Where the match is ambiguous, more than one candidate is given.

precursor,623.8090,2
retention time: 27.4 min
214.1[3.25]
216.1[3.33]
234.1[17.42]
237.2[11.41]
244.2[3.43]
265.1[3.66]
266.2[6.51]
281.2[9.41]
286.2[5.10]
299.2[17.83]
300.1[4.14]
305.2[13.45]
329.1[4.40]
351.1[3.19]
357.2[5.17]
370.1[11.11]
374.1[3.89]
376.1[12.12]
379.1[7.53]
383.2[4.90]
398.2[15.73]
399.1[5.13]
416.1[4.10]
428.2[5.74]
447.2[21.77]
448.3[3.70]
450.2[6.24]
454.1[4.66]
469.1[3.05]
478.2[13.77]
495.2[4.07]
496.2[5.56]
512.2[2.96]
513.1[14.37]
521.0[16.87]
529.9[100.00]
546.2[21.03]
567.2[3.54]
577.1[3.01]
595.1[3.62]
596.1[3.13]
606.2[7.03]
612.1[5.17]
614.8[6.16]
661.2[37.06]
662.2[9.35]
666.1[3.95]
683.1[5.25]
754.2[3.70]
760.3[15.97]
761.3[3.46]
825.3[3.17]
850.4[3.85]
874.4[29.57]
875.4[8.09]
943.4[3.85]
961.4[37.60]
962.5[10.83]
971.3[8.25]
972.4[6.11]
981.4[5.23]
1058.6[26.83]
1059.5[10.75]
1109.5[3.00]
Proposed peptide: GMPSNVDVAAASK - very strong, 99%
Formula: C51H87N15O19S | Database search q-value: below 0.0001 | Protein: Putative 2-hydroxyacid dehydrogenase YoaD (yoaD, O34815) | Order not shown by the fragments: G1-M2, S12-K13
Fragment matches: 216.1 y2-H2O, 234.1 y2, 286.2 b3, 305.2 y3, 376.1 y4, 447.2 y5, 448.3 y5 M+1, 469.1 b5-H2O, 529.9 y11^2, 546.2 y6, 614.8 prec-H2O^2, 661.2 y7, 662.2 y7 M+1, 683.1 b7-H2O, 760.3 y8, 761.3 y8 M+1, 874.4 y9, 875.4 y9 M+1, 943.4 y10-H2O, 961.4 y10, 962.5 y10 M+1, 1058.6 y11, 1059.5 y11 M+1

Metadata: The biological source of the sample is Bacillus subtilis subsp. subtilis NCIB 3610 = ATCC 6051 = DSM 10. Proteolysis: trypsin. MS/MS fragmentation: HCD. Expect fragment mass errors of up to 0.5 m/z.